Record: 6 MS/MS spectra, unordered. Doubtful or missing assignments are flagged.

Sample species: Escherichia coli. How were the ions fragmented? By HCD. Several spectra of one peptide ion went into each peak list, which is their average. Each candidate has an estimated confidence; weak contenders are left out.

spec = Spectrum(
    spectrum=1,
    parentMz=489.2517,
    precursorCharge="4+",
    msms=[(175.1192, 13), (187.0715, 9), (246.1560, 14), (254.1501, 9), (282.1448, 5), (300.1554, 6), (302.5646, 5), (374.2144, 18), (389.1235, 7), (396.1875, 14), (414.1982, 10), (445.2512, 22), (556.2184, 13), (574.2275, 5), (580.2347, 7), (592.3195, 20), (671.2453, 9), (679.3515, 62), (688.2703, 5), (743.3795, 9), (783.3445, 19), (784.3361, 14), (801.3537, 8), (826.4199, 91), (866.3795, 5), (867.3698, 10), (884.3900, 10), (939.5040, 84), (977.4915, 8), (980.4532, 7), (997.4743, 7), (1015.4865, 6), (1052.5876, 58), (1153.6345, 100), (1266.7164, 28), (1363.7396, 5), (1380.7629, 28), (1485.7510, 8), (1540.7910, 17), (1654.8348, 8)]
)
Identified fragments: y1 175.1192, y2 246.1560, y3 374.2144, y4 445.2512, y5 592.3195, y6 679.3515, y7 826.4199, y8 939.5040, y9 1052.5876, y10 1153.6345, y11 1266.7164, y12 1380.7629, y13 1540.7910, y14 1654.8348, b2 187.0715, b3 300.1554, b4 414.1982, b5 574.2275, b6 688.2703, b7 801.3537, b9 1015.4865, y12-17 1363.7396, b3-18 282.1448, b4-18 396.1875, b5-18 556.2184, b6-17 671.2453, b7-18 783.3445, b7-17 784.3361, b8-18 884.3900, b9-18 997.4743, prec^2 977.4915, internal NC(+57.02)N 389.1235
Sequence: EGINC(+57.02)NLTLLFSFAQAR
Confidence: firm

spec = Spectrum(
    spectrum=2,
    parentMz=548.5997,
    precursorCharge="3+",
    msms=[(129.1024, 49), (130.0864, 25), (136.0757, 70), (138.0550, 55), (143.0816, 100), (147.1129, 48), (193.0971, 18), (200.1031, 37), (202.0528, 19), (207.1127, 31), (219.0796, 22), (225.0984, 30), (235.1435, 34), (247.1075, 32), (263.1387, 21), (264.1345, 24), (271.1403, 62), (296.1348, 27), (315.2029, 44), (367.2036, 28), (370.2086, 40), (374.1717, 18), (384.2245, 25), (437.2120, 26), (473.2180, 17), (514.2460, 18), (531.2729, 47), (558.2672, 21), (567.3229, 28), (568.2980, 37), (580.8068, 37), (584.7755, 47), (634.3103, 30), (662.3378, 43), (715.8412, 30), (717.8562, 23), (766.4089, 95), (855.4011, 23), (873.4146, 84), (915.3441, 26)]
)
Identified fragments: y1 147.1129, y3 315.2029, b2 143.0816, b3 271.1403, y1-18 129.1024, y1-17 130.0864, internal ASH 296.1348, immonium Y 136.0757
Sequence: AAQYVASHPGEVC(+15.99)PAK
Confidence: good

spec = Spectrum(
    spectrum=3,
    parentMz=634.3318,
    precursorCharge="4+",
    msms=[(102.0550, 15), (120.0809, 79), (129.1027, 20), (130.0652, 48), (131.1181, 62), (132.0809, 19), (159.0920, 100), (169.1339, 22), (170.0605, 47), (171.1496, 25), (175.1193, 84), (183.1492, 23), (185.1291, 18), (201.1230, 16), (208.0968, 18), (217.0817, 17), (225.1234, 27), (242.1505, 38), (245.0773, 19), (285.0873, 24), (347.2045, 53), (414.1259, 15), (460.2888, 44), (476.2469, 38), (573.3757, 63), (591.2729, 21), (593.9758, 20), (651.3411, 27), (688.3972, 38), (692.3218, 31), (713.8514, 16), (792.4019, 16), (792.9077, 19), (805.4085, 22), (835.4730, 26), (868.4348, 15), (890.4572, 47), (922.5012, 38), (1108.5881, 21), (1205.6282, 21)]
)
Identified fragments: y1 175.1193, y3 347.2045, y4 460.2888, y5 573.3757, y6 688.3972, y7 835.4730, y8 922.5012, y9 1108.5881, y10 1205.6282, b2 242.1505, b2-17 225.1234, internal IA 185.1291, immonium F 120.0809, immonium W 159.0920
Sequence: LQESSPLPVLGAVPWSFDLIATR plus a potassium ion in place of a proton (+37.956 Da), site not determined
Confidence: good

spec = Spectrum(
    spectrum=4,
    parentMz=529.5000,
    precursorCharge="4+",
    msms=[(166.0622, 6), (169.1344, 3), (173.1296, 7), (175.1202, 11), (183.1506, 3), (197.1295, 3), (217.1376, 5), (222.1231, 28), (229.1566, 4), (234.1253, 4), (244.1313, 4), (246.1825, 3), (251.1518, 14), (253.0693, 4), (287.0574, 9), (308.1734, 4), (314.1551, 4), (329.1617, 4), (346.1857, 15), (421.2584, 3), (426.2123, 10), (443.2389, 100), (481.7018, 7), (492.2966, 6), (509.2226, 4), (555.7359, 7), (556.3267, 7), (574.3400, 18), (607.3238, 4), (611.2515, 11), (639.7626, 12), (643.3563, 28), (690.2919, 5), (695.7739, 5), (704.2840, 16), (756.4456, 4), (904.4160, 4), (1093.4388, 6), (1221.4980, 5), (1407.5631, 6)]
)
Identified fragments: y1 175.1202, y3 346.1857, y4 443.2389, y4^2 222.1231, y5 556.3267, y6 643.3563, y7 756.4456, y16^2 904.4160, b2 251.1518, b3 308.1734, b4 421.2584, b5 492.2966, b6 607.3238, y3-17 329.1617, y4-17 426.2123
Sequence: IHGLADC(+57.02)M(+15.99)QGEMISLPGNR
Confidence: tentative
Could also be: IHGLADC(+57.02)MQGEM(+15.99)ISLPGNR - speculative

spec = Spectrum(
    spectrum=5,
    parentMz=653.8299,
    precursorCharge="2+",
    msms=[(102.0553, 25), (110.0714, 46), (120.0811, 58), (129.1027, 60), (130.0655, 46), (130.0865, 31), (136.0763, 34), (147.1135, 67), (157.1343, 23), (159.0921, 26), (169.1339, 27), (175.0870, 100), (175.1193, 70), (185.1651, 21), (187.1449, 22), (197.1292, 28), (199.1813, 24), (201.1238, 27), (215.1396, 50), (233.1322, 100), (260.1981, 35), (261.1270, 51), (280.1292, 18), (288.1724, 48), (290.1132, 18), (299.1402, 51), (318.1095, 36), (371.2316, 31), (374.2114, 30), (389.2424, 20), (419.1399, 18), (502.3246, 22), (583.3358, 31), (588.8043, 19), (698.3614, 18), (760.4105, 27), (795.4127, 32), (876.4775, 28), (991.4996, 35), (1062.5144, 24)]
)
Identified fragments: y1 147.1135, y2 260.1981, y3 389.2424, y4 502.3246, y8 876.4775, y9 991.4996, y1-18 129.1027, y1-17 130.0865, y3-18 371.2316, a2 288.1724, internal DSTD 419.1399, immonium E 102.0553, immonium W 159.0921
Sequence: I(+15.99)WDSTDALELK
Confidence: firm

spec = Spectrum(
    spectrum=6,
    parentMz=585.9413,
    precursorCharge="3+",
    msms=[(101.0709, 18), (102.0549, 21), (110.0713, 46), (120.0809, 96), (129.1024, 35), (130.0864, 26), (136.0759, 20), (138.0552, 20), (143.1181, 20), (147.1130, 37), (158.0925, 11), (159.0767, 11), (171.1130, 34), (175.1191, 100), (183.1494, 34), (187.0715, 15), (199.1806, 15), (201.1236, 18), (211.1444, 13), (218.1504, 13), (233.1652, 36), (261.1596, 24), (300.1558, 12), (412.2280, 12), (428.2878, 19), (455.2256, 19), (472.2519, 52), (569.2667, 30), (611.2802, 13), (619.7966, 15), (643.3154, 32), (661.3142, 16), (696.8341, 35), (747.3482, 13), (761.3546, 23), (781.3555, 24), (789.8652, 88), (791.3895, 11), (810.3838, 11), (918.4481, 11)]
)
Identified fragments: y1 175.1191, y4 472.2519, y6 643.3154, y8 918.4481, b2 171.1130, y1-17 158.0925, y4-17 455.2256, y5-17 569.2667, a2 143.1181, immonium Q 101.0709, immonium E 102.0549, immonium F 120.0809
Sequence: LGEAM(+15.99)QAVQFGNPAER and a sodium ion in place of a proton (+21.982 Da), position not fixed by the fragments
Confidence: good